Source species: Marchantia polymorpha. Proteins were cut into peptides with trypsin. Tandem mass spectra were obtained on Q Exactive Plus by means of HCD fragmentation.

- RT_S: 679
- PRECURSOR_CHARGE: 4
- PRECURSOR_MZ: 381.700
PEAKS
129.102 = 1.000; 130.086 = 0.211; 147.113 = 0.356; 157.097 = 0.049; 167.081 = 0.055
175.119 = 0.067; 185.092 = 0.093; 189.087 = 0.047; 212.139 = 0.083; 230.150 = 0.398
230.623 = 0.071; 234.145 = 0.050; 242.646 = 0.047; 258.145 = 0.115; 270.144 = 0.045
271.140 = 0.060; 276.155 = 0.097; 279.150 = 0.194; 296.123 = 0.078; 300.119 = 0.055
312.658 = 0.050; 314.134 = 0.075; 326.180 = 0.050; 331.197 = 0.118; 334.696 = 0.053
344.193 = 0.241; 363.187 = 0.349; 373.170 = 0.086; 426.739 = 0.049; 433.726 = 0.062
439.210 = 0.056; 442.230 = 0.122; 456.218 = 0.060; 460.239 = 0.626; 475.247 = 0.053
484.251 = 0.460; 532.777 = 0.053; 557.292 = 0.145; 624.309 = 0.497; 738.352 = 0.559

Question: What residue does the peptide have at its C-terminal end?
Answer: It is lysine (K).

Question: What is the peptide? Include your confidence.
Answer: TKNPARPSDPPSEK 99%

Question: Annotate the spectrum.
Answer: {"y(1)-H2O+": 129.102, "y(4)+": 460.239, "int PARPSD": 624.309, "b(9)++": 484.251, "b(2)+": 230.150, "y(1)+": 147.113, "y(3)+": 363.187, "b(3)+": 344.193, "y(1)-NH3+": 130.086, "y(5)++": 279.150, "y(5)+": 557.292, "y(4)-H2O+": 442.230, "y(2)-H2O+": 258.145, "y(2)+": 276.155, "int PS": 185.092, "b(2)-H2O+": 212.139, "int PSE-H2O": 296.123, "int PSE": 314.134, "y(4)++": 230.623, "int RPSD": 456.218, "int PS-H2O": 167.081, "int PSD": 300.119, "b(9)-H2O++": 475.247, "b(6)++": 334.696, "b(10)++": 532.777, "b(3)-H2O+": 326.180, "b(8)++": 426.739, "int PS-CO": 157.097, "y(5)-H2O++": 270.144}

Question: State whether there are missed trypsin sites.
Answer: It contains 1, located after K2.

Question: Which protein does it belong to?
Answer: Lipoxygenase (AXG93_223s1240, A0A176W5H8), residues 333 to 346.